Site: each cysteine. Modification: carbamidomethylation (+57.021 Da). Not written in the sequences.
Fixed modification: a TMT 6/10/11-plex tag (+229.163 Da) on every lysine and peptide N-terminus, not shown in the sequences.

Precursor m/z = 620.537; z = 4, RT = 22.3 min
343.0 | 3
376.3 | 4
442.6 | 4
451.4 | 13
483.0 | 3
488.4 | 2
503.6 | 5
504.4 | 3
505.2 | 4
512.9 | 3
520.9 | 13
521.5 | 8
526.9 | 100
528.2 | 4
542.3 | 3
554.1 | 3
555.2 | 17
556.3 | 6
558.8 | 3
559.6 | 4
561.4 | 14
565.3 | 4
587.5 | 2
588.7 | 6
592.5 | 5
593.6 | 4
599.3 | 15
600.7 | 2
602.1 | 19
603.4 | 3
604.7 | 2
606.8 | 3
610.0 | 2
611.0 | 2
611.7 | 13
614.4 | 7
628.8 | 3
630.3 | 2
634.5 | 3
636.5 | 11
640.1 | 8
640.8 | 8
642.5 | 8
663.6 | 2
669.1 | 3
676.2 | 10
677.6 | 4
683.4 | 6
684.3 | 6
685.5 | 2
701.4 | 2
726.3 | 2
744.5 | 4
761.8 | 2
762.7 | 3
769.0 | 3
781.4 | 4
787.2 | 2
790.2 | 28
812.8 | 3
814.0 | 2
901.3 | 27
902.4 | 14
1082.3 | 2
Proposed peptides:
* IPDENGHDRAEDPQDEQER [high, 99%]
Theoretical neutral mass: 2478.1210 Da; Intensity explained: 55%; Cleavages seen: 7 of 18; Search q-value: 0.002; From protein: Ankyrin-2 (Ank2, Q8C8R3); Position in protein: 3503-3521; Order not fixed by the main ion series: I1-D3, D8-D12, P13-Q14, D15-R19
Peak labels:
451.4  y7++
526.9  b12+++
555.2  b3
556.3  b3 M+1
561.4  y14+++
599.3  y15+++
602.1  b14+++
642.5  y16+++
676.2  y5
744.5  y12++
790.2  b12++
812.8  y13++
901.3  y7

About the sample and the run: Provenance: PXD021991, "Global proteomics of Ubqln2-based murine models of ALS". The study's record names Homo sapiens and Mus musculus. Enzyme used for proteolysis: trypsin. Fragmentation by CID. The fragment scans are low resolution (about ±0.5 m/z).